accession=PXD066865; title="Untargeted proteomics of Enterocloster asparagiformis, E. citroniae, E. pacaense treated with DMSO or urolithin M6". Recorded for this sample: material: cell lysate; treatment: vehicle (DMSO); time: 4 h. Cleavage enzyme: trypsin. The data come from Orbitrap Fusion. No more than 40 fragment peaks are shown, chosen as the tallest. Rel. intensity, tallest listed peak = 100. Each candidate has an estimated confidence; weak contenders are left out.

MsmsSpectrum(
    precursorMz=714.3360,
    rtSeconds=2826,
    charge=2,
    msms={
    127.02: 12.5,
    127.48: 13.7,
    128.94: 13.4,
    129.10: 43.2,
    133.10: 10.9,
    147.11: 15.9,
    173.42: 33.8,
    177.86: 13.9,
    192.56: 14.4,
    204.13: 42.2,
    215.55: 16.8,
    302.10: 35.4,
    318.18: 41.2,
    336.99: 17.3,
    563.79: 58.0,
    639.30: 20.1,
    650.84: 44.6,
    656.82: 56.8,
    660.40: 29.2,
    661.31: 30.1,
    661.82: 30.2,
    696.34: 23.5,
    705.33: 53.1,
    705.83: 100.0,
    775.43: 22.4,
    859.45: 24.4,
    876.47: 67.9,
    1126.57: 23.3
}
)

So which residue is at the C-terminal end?
Lysine, K.

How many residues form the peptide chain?
It contains 13 residues.

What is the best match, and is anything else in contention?
DGESYTDKTINGK (secure, 99%)

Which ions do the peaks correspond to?
129.10 -> y1-H2O+, 147.11 -> y1+, 204.13 -> y2+, 302.10 -> b3+, 318.18 -> y3+, 563.79 -> y10++, 656.82 -> y12++, 660.40 -> y6+, 705.33 -> p-H2O++, 775.43 -> y7+, 859.45 -> y8-NH3+, 876.47 -> y8+, 1126.57 -> y10+

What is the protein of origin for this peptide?
Cell wall-binding repeat protein (CLOSTASPAR_06705, C0DBP8, [Clostridium] asparagiforme), residues 181 to 193.